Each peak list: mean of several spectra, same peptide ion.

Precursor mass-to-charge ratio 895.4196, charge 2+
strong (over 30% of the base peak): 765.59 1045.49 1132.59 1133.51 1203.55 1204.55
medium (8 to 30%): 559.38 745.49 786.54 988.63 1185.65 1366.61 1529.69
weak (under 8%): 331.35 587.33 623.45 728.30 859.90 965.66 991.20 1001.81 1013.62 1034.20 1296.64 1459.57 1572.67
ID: FIYYASGDSYEYLAK
Probability: 0.99
Next best: -
Theoretical neutral mass: 1788.8247 Da
Matched intensity: 93%
Backbone bonds with an ion: 11 of 14
Order taken from the database: F1-I2, D8-S9, A14-K15
Explained peaks:
- 331.35: y3
- 623.45: y5
- 786.54: y6
- 988.63: y8
- 1045.49: y9
- 1132.59: y10
- 1203.55: y11
- 1366.61: y12
- 1529.69: y13
- 765.59: y13^2
- 587.33: b4
- 745.49: b6
- 1296.64: b11
- 1459.57: b12
- 1572.67: b13
- 1185.65: y11-H2O
- 728.30: b6-NH3
- 559.38: a4
- 1133.51: y10 M+1
- 1204.55: y11 M+1

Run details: Organism(s): Plasmodium falciparum. Fragmentation type: CID. MS2 resolution: low (0.5 m/z tolerance).